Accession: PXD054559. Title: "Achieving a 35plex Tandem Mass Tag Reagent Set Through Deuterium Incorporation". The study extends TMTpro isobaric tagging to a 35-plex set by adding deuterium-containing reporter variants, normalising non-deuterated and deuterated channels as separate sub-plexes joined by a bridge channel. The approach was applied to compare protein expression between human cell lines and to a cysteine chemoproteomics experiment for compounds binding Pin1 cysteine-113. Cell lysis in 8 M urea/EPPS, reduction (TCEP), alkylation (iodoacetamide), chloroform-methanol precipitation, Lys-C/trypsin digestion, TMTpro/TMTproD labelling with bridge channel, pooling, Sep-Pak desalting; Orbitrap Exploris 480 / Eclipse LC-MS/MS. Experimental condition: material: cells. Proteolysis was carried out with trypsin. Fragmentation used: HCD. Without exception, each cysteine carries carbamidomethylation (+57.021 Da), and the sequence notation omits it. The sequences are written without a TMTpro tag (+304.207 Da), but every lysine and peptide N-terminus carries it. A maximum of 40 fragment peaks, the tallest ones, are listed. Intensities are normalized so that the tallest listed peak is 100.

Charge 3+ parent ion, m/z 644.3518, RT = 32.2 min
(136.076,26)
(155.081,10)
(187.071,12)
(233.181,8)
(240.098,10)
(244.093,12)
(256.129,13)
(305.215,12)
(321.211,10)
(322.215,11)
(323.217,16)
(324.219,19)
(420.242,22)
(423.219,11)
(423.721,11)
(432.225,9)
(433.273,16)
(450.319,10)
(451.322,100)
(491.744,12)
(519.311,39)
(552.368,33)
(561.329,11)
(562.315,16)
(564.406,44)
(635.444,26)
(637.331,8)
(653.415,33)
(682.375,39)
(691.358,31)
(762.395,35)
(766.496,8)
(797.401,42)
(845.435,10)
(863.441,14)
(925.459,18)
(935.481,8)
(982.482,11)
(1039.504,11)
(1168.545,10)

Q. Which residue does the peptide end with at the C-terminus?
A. Residue: lysine (K).

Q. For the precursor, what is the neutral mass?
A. Mass (neutral) 1930.034 Da, computed as (m/z − 1.00728) × 3.

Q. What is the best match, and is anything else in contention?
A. DVYDQGGEQAIK - 99%

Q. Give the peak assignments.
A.
mz,ion
451.322,y1
564.406,y2
797.401,b4
682.375,b3
519.311,b2
635.444,y3
136.076,imm(Y)
420.242,b1
925.459,b5
244.093,int DQ
305.215,cleaved tag
187.071,int GE
982.482,b6
1039.504,b7
1168.545,b8

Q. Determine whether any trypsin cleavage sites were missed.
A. None.

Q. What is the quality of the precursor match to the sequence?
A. The calculated m/z equals 644.3504; accordingly, the error equals +2.2 ppm.